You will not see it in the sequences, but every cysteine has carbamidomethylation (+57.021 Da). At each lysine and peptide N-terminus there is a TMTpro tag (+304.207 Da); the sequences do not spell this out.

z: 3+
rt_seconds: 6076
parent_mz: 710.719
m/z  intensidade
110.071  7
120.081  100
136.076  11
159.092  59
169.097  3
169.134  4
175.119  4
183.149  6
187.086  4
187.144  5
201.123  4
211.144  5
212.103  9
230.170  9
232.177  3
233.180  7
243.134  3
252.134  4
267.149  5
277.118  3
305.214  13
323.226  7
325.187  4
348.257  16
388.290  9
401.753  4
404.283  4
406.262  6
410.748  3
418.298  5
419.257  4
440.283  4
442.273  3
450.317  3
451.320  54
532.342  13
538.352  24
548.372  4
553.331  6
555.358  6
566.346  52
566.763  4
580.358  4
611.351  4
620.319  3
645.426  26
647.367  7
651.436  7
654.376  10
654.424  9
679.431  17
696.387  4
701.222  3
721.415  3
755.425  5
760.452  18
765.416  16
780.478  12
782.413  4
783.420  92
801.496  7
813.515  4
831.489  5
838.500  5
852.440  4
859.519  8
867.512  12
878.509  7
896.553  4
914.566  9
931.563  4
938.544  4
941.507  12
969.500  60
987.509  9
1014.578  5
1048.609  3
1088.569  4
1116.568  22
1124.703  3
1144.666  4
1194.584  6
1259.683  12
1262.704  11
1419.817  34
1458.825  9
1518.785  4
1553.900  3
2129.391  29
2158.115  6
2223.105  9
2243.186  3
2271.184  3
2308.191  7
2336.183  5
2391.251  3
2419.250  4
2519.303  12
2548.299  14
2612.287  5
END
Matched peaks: y1+ +K (451.320) | y2+ +D (566.346) | y3+ +I (679.431) | y4+ +T (780.478) | y5+ +S (867.512) | y6+ +F (1014.578) | b1+ +T (406.262) | b2+ +F (553.331) | b3+ +T (654.376) | b4+ +E (783.420) | b5+ +W (969.500) | b6+ +F (1116.568) | b4-H2O+ (765.416) | a4+ (755.425) | a5+ (941.507) | a6+ (1088.569) | Imm-F (120.081) | Imm-W (159.092) | whole tag (305.214)
Candidates: {"TFTEWFFSTIDK": "99%"}
Modified residues: only the fixed ones
Backbone bonds with an ion: 11 of 11
From protein: Signal-induced proliferation-associated 1-like protein 2 (Sipa1l2, Q5JCS6)
Neutral mass: 2129.135 Da
Residues whose order the peaks leave open: none

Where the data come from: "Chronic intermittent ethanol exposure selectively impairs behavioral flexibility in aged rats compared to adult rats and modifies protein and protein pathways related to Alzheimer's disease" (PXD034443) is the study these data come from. The analysed material came from Rattus norvegicus. Conditions of this sample: material: hippocampus; time: aged (70 weeks old at start); tmt mix: ethanol gavage and water gavage rats; fraction: 19. Protein cleavage by trypsin. Instrument used: Q Exactive HF.